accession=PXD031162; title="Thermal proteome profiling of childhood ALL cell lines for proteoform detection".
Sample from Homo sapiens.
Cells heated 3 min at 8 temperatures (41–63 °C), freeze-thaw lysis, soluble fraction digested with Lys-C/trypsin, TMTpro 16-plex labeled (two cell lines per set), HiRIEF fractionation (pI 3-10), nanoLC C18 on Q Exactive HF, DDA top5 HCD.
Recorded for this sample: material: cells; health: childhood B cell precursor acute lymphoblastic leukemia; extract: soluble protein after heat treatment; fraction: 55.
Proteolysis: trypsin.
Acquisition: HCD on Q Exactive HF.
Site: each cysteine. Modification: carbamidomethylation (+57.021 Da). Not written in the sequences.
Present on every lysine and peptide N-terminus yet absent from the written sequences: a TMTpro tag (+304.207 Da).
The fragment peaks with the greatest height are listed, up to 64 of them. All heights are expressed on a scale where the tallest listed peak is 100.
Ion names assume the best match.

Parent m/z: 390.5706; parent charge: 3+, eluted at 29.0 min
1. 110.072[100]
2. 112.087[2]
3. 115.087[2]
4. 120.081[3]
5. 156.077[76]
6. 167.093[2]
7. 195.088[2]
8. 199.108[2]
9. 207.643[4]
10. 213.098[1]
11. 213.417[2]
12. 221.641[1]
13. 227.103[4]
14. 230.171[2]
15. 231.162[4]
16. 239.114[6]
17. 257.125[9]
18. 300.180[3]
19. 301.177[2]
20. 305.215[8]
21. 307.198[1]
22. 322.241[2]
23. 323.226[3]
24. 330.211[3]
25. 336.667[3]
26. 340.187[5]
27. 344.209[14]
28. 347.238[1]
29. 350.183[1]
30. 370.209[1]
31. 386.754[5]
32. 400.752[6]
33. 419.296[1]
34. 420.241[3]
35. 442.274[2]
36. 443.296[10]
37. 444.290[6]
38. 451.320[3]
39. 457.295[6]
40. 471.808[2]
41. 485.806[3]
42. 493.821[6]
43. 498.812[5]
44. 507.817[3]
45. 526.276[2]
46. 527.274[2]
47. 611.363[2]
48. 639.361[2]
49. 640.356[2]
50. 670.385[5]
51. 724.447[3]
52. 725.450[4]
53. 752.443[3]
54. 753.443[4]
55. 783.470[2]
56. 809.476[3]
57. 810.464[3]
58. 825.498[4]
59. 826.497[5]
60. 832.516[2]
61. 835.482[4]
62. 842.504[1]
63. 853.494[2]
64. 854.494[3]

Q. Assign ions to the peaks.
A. y1 +H = 156.077, y2 +T = 257.125, y3 +L = 370.209, b1++ +R = 231.162, b3++ +PE = 344.209, b4++ +L = 400.752, b5++ +L = 457.295, b6++ +T = 507.817, y2-H2O = 239.114, b3-NH3 = 670.385, b4-NH3 = 783.470, b6-H2O++ = 498.812, int PE-CO = 199.108, int PE = 227.103, int PEL = 340.187, Imm-H = 110.072, Imm-R-NH3 = 112.087, tag ion = 305.215

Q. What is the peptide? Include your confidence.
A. RPELLTH
Conf.: probable

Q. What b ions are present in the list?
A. b1, b3, b4, b5 and b6.

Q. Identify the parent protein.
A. General transcription factor II-I (GTF2I, P78347), residues 540 to 546.